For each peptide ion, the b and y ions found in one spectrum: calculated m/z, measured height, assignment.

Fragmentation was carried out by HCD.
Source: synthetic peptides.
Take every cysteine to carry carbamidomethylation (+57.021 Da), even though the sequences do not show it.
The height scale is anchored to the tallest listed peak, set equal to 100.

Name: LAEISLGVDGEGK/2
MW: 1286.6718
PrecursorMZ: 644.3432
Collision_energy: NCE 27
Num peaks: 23
185.128 51 b2
204.134 9 y2
314.171 81 b3
333.177 1 y3
387.703 1 y8++
390.198 12 y4
427.255 16 b4
431.219 3 y9++
487.761 2 y10++
505.225 17 y5
514.287 11 b5
552.283 6 y11++
587.801 2 y12++
604.294 11 y6
627.371 5 b6
661.315 80 y7
684.393 2 b7
774.399 31 y8
783.461 1 b8
861.431 100 y9
974.515 33 y10
1103.558 26 y11
1174.595 10 y12

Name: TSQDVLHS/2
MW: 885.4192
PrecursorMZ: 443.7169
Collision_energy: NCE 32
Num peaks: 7
189.087 34 b2
243.109 100 y2
356.193 34 y3
455.261 19 y4
570.288 58 y5
698.347 19 y6
785.379 16 y7

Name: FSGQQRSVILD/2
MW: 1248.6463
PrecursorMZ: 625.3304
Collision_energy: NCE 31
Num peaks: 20
134.045 4 y1
235.108 12 b2
247.129 61 y2
292.129 2 b3
352.677 3 b6++
360.213 2 y3
396.193 10 b7++
420.188 3 b4
445.728 22 b8++
502.270 9 b9++
702.414 6 y6
704.347 6 b6
791.379 9 b7
830.473 9 y7
890.448 75 b8
958.532 4 y8
1003.532 100 b9
1015.553 24 y9
1102.585 10 y10
1116.616 4 b10

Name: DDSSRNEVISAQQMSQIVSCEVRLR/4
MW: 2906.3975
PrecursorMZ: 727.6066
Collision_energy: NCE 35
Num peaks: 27
175.119 95 y1
231.061 20 b2
288.203 16 y2
318.093 3 b3
338.138 3 b6++
402.660 25 b7++
452.194 12 b8++
460.243 10 y7++
509.777 17 y8++
543.373 7 y4
552.252 10 b10++
561.226 4 b5
566.319 19 y9++
630.348 15 y10++
673.864 82 y11++
739.384 100 y12++
803.414 92 y13++
867.443 59 y14++
893.122 6 y23+++
902.961 36 y15++
903.380 67 b8
919.478 11 y7
946.477 80 y16++
1003.020 24 y17++
1016.464 24 b9
1103.496 8 b10
1174.533 13 b11

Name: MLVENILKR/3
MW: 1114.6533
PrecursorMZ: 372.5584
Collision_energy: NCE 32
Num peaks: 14
175.119 58 y1
208.653 2 y3++
245.132 11 b2
265.195 2 y4++
303.214 28 y2
322.216 12 y5++
386.737 16 y6++
416.298 59 y3
436.272 24 y7++
492.814 5 y8++
529.382 25 y4
643.425 80 y5
772.468 100 y6
871.536 13 y7